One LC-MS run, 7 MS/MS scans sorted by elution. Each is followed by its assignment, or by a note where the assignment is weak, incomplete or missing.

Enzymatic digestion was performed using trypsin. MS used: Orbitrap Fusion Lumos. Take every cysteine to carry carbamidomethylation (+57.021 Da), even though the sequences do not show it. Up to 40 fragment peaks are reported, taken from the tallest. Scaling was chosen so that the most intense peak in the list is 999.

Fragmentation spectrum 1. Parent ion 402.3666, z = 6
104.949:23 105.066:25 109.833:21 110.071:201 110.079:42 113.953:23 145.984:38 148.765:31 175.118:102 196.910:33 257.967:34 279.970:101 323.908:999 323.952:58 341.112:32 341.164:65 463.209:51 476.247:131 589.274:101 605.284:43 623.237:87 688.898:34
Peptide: unassigned

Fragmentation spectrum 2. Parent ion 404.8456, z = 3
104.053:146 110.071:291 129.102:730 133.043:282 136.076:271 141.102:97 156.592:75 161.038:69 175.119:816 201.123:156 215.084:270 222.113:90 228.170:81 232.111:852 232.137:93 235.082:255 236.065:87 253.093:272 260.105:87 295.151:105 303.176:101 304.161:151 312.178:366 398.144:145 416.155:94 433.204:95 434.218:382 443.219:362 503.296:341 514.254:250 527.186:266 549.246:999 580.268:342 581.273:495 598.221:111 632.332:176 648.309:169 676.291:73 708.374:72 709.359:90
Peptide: not identified

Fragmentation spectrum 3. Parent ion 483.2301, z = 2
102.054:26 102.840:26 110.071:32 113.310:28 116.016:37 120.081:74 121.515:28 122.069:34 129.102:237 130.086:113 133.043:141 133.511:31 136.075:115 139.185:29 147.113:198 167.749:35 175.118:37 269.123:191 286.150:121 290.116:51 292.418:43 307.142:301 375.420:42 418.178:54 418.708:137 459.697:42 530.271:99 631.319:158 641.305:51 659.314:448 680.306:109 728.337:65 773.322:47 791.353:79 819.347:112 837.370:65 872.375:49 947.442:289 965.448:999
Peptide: ERPFECK [highly likely]
Formula: C41H64N12O13S
Mass error: +2.1 ppm
Backbone bonds with an ion: 5 of 6
Residues whose order the peaks leave open: P3-F4
Fragment ions:
| m/z | ion |
|---|---|
| 102.054 | a(1) |
| 120.081 | immonium F |
| 129.102 | y(1)-H2O |
| 130.086 | y(1)-NH3 |
| 133.043 | immonium C(cam) |
| 147.113 | y(1) |
| 269.123 | b(2)-NH3 |
| 286.150 | b(2) |
| 290.116 | y(2)-NH3 |
| 307.142 | y(2) |
| 418.178 | y(3)-H2O |
| 418.708 | y(6)^2+ |
| 530.271 | b(4) |
| 631.319 | a(5) |
| 641.305 | b(5)-H2O |
| 659.314 | b(5) |
| 680.306 | y(5) |
| 791.353 | a(6) |
| 819.347 | b(6) |
| 965.448 | prec |

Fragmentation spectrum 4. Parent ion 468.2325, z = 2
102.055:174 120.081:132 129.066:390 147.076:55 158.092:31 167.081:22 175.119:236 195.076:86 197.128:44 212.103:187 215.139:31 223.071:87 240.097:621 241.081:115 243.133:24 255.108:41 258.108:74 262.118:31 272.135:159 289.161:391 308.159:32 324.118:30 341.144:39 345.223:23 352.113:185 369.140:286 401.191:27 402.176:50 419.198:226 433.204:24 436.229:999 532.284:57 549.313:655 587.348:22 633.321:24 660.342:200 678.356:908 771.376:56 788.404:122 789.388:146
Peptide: EQELFNR [highly likely]
Formula: C40H62N12O14
Mass error: -0.4 ppm
Backbone bonds with an ion: 5 of 6
Residues whose order the peaks leave open: E1-Q2
Fragment ions:
| m/z | ion |
|---|---|
| 102.055 | a(1) |
| 120.081 | immonium F |
| 158.092 | y(1)-NH3 |
| 175.119 | y(1) |
| 215.139 | internal EL-CO |
| 240.097 | b(2)-H2O |
| 241.081 | b(2)-NH3 |
| 243.133 | internal EL |
| 258.108 | b(2) |
| 262.118 | internal FN |
| 272.135 | y(2)-NH3 |
| 289.161 | y(2) |
| 369.140 | b(3)-H2O |
| 436.229 | y(3) |
| 532.284 | y(4)-NH3 |
| 549.313 | y(4) |
| 660.342 | y(5)-H2O |
| 678.356 | y(5) |
| 788.404 | y(6)-H2O |
| 789.388 | y(6)-NH3 |

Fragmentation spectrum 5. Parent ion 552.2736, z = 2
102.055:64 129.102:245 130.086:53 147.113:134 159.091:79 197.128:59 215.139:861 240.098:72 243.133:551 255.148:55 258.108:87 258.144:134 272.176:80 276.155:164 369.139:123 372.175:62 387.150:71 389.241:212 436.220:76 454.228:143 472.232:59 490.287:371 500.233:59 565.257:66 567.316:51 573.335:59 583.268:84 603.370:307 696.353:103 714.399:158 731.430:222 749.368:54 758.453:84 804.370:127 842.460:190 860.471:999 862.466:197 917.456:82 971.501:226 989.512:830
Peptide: no reliable match

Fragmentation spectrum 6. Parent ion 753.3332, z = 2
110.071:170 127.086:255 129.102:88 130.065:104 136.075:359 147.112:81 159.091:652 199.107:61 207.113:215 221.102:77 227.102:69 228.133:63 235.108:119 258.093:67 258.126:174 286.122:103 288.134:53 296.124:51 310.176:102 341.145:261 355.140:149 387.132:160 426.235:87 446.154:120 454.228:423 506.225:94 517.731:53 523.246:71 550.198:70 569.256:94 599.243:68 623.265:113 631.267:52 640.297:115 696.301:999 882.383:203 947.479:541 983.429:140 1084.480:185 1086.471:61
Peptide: not identified

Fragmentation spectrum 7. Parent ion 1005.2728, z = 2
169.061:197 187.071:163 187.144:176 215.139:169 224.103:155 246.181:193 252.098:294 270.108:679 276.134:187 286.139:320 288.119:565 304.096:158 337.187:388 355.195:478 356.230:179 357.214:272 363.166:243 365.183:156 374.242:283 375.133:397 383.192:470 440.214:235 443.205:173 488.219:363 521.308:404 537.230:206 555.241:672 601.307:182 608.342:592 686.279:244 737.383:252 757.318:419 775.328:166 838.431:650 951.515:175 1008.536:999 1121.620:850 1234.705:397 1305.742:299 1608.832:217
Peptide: not identified
Part of the spectrum fits: EGTIGDMAILGITESFQVK [z=2] - b(2) 187.071, y(2) 246.181, b(3) 288.119, y(3) 374.242, y(4) 521.308, y(5) 608.342, y(6) 737.383, b(8) 775.328, y(7) 838.431, y(8) 951.515, y(9) 1008.536, y(10) 1121.620, y(11) 1234.705, y(12) 1305.742, y(15) 1608.832